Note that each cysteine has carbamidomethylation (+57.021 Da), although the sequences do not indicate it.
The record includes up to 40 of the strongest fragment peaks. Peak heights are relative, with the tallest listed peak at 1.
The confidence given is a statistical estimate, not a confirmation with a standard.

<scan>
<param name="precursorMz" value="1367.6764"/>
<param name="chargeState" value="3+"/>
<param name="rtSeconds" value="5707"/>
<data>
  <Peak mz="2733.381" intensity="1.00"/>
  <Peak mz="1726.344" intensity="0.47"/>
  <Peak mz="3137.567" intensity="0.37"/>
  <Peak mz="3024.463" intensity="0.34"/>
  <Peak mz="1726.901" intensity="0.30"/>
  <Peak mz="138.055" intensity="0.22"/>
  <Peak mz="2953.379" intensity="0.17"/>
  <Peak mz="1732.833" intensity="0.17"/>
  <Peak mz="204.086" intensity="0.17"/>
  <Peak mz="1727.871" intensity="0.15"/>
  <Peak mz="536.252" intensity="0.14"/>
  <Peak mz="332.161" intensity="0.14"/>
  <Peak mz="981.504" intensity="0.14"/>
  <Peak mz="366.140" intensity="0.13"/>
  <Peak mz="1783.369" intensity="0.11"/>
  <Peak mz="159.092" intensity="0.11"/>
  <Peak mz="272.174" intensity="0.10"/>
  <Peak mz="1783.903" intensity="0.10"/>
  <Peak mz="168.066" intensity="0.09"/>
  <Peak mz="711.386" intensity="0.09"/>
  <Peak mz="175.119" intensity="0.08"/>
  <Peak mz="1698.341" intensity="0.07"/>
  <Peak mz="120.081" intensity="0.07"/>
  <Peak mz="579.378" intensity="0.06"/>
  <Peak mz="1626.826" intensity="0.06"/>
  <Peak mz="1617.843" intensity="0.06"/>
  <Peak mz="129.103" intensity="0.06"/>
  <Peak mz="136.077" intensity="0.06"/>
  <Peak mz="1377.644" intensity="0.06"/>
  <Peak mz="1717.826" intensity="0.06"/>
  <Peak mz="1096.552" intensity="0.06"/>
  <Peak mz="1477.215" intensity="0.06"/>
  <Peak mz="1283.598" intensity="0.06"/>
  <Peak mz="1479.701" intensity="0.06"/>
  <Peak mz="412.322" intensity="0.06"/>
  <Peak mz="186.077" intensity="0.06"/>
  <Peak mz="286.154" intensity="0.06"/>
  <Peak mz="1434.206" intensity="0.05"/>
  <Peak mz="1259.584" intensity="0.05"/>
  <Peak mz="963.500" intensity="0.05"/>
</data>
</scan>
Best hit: YSVWIGGSILASLSTFQQMWISKQ(+0.98)EYDESGPSIVHR, probability 0.70; alternatively YSVWIGGSILASLSTFQQ(+0.98)MWISKQEYDESGPSIVHR, probability 0.05; alternatively YSVWIGGSILASLSTFQ(+0.98)QMWISKQEYDESGPSIVHR, probability 0.05; alternatively anything else, probability 0.20
Assigned peaks, assuming the first:
F immonium: 120.08
Y immonium: 136.08
W immonium: 159.09
y(1): 175.12
b(3)-H2O: 332.16
b(4): 536.25
b(9): 963.50
y(9): 981.50
y(10): 1096.55
y(11): 1259.58
y(21)²⁺: 1283.60
y(23)²⁺: 1377.64
y(24)²⁺: 1434.21
y(30)²⁺: 1698.34
y(31)-H2O²⁺: 1717.83
y(15): 1732.83
y(32)²⁺: 1783.37

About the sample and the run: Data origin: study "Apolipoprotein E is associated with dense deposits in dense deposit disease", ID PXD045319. Derived from Homo sapiens. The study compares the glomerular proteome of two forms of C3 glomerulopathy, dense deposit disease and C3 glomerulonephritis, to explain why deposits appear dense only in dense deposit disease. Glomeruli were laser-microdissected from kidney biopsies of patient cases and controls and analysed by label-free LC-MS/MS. Recorded for this sample: material: laser-microdissected glomeruli (FFPE kidney biopsy). The enzyme used for digestion was trypsin.